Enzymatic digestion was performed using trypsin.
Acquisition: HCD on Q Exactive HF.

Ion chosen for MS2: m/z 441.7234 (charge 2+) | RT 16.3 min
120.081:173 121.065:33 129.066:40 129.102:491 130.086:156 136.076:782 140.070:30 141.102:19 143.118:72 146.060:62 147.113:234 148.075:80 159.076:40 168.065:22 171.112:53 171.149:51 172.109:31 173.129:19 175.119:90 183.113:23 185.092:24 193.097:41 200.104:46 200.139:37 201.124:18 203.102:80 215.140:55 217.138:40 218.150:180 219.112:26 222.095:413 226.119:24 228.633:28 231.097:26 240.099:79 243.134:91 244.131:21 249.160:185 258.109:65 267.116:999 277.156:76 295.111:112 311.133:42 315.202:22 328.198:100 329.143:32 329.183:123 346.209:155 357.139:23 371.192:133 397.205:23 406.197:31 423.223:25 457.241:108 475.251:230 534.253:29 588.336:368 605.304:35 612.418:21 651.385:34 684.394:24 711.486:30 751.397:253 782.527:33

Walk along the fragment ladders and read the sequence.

The precursor at m/z 441.7234, charge 2+, has a neutral mass of 881.432 Da.

y ions, from the C-terminus, starting at water plus a proton (19.018):
y1 147.113: +128.095 = K
y2 218.150: +71.037 = A
y3 346.209: +128.059 = Q
y4 475.251: +129.042 = E
y5 588.336: +113.085 = L/I
y6 751.397: +163.061 = Y
Between the last y ion and the whole peptide (MH+): 131.04 = M

The spectrum matches MYIEQAK, whose calculated mass is 881.432 Da. These steps cannot tell L from I.

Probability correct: 0.99
Peaks accounted for: 267.116 -> a_2, 136.076 -> immonium Y, 129.102 -> y_1-H2O, 588.336 -> y_5, 751.397 -> y_6, 147.113 -> y_1, 475.251 -> y_4, 249.160 -> int YI-CO, 218.150 -> y_2, 130.086 -> y_1-NH3, 346.209 -> y_3, 371.192 -> int IEQ, 329.183 -> y_3-NH3, 295.111 -> b_2, 457.241 -> y_4-H2O, 328.198 -> y_3-H2O, 243.134 -> int IE, 240.099 -> int EQ-H2O, 277.156 -> int YI, 258.109 -> int EQ, 215.140 -> int IE-CO, 200.104 -> int QA, 311.133 -> int EQA-H2O, 200.139 -> y_2-H2O, 329.143 -> int EQA, 406.197 -> int YIE, 172.109 -> int QA-CO, 534.253 -> int YIEQ, 201.124 -> y_2-NH3